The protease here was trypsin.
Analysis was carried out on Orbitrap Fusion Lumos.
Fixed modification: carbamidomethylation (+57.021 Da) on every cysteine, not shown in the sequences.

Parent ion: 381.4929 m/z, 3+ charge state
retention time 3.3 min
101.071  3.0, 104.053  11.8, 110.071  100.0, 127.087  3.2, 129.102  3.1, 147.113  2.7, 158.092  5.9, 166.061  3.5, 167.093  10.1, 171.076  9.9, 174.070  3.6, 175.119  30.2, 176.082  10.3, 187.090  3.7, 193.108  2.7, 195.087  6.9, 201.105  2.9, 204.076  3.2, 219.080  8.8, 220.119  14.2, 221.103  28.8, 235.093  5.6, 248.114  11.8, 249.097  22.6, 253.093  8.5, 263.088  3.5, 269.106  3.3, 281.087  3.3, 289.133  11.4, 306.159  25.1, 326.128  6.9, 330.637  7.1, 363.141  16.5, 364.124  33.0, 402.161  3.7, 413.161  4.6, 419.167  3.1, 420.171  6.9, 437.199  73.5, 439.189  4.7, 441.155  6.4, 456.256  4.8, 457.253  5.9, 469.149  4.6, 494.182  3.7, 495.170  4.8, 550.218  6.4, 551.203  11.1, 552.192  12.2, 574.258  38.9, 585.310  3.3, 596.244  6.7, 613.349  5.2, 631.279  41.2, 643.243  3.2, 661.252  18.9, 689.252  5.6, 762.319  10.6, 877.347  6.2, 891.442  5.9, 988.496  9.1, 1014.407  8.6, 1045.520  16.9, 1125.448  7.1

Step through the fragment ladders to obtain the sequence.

The precursor at m/z 381.4929 with charge 3+ has a neutral mass of 1141.457 Da.

The y ladder begins at 19.018 (water plus a proton) and is read from the C-terminus:
y1 175.119: +156.101 = R
y2 306.159: +131.040 = M
y3 437.199: +131.040 = M
y4 574.258: +137.059 = H
y5 631.279: +57.021 = G
y6 762.319: +131.040 = M
y7 877.347: +115.028 = D
y8 1014.407: +137.060 = H
Step from the last y ion to MH+: 128.06 = Q

It matches QHDMGHMMR, which is 1141.458 Da by calculation.

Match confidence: 99%
Peak labels: Imm-H = 110.071; y3 = 437.199; y5 = 631.279; y4 = 574.258; b3-NH3 = 364.124; y1 = 175.119; y2 = 306.159; b2-NH3 = 249.097; b3-H2O = 363.141; b5-NH3 = 552.192; b2-H2O = 248.114; Imm-M = 104.053; y2-NH3 = 289.133; b5-H2O = 551.203; y6 = 762.319; int(GH-CO) = 167.093; y8 = 1014.407; int(HD) = 253.093; int(GH) = 195.087; y3-NH3 = 420.171; int(MGH) = 326.128; int(HDMG) = 441.155; y7 = 877.347; y1-NH3 = 158.092; int(MM-CO) = 235.093; b6-NH3 = 689.252; b4-NH3 = 495.170; b4-H2O = 494.182; int(MM) = 263.088; int(HM) = 269.106; a1 = 101.071